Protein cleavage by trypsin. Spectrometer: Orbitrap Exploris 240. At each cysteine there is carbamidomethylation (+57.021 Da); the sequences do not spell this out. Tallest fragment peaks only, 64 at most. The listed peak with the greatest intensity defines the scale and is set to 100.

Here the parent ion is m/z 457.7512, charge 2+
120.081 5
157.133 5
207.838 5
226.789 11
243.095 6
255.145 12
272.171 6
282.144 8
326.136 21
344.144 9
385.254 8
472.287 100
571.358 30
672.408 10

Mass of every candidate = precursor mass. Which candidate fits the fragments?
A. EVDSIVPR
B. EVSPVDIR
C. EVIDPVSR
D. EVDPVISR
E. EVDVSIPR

Answer: E
b and y ions matched to peaks: 3 for A, 0 for B, 0 for C, 2 for D and 5 for E.

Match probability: 99%
Peak labels:
272.171  y2
385.254  y3
472.287  y4
571.358  y5
344.144  b3
255.145  y2-NH3
326.136  b3-H2O